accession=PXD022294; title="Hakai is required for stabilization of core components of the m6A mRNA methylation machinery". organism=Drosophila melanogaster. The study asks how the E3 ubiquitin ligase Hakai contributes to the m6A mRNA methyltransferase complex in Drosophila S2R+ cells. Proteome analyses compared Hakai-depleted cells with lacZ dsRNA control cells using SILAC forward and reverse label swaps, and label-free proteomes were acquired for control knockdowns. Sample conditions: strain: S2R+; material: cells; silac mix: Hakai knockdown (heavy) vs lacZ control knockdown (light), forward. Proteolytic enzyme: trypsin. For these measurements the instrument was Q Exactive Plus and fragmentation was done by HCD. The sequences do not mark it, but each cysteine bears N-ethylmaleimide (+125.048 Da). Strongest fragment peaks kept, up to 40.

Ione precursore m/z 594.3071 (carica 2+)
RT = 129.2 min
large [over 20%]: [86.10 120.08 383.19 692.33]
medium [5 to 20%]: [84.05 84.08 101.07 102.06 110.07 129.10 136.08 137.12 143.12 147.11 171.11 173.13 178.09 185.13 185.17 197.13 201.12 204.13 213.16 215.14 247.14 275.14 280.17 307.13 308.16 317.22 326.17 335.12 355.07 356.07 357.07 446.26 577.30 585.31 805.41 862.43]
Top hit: (-17.03)-QTLGLDMELGK (confidence 99%)
Formula: C51H86N12O18S; Calculated mass: 1186.5904 Da; Explained intensity: 65%; Order taken from the database: Q1-L3
Peak labels: 86.10 [immonium L/I], 692.33 [y6], 383.19 [b4], 862.43 [y8], 204.13 [y2], 129.10 [y1-H2O], 326.17 [b3], 147.11 [y1], 317.22 [y3], 577.30 [y5], 197.13 [int TL-H2O], 308.16 [b3-H2O], 102.06 [immonium E], 84.05 [a1], 805.41 [y7], 143.12 [int LG-CO], 84.08 [immonium K-NH3], 171.11 [int LG], 101.07 [immonium Q], 215.14 [int TL], 446.26 [y4]